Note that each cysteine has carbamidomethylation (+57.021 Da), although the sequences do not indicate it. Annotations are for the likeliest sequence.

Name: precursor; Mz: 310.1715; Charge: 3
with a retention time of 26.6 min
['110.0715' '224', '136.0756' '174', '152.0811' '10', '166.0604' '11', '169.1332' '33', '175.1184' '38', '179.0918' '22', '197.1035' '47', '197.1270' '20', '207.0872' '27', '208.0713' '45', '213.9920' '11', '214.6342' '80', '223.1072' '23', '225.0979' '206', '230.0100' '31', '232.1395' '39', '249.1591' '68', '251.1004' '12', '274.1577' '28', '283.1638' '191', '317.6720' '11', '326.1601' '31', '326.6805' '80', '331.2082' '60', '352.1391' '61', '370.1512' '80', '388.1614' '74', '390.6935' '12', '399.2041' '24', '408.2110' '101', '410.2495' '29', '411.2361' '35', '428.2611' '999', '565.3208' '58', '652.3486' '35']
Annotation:
175.1184,y1 +R
232.1395,y2 +G
331.2082,y3 +V
428.2611,y4 +P
214.6342,y4²⁺
565.3208,y5 +H
283.1638,y5²⁺
652.3486,y6 +S
326.6805,y6²⁺
408.2110,y7²⁺ +Y
410.2495,y4-H2O
411.2361,y4-NH3
317.6720,y6-H2O²⁺
399.2041,y7-H2O²⁺
249.1591,a2
169.1332,internal-PV-CO
197.1035,internal-SH-CO
197.1270,internal-PV
207.0872,internal-SH-H2O
223.1072,internal-YS-CO
225.0979,internal-SH
251.1004,internal-YS
370.1512,internal-YSH-H2O
388.1614,internal-YSH
110.0715,imm. H
136.0756,imm. Y
Peptide call: LYSHPVGR
Estimated confidence: 0.99
Molecular formula: C42H65N13O11 | Calculated mass: 927.4926 Da | Share of listed intensity explained: 91% | Cleavages seen: 7 of 7 | Protein's organism: Homo sapiens | Neutral mass: 927.493 Da

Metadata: Sampled organism(s): Homo sapiens. The peptide ions were fragmented by HCD.